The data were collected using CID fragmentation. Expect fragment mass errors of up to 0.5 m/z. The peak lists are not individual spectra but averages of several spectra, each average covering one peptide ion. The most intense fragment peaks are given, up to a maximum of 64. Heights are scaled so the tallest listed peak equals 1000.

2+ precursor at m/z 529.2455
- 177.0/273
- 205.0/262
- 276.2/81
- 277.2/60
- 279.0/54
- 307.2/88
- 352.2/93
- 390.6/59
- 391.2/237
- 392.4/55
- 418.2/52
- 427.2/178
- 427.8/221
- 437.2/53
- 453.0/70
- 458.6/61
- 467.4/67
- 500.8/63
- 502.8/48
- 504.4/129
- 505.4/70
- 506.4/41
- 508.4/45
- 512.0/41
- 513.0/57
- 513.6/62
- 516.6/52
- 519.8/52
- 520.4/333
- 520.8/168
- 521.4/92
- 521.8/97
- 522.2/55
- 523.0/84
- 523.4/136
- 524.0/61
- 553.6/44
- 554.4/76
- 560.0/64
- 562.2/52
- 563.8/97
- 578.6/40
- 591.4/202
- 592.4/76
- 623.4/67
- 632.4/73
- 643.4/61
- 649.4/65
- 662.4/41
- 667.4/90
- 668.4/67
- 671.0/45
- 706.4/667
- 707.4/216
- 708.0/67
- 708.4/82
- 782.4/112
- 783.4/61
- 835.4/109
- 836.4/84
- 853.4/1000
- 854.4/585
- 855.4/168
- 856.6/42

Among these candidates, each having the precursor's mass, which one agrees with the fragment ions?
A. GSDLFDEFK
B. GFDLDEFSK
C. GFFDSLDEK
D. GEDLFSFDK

Option C, GFFDSLDEK.

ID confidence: high
Fragment assignments:
  276.2 y2
  391.2 y3
  504.4 y4
  591.4 y5
  706.4 y6
  853.4 y7
  427.2 y7(2+)
  500.8 y8(2+)
  352.2 b3
  467.4 b4
  554.4 b5
  667.4 b6
  782.4 b7
  835.4 y7-H2O
  649.4 b6-H2O
  520.4 parent-H2O(2+)
  392.4 y3 13C
  592.4 y5 13C
  707.4 y6 13C
  783.4 b7 13C
  854.4 y7 13C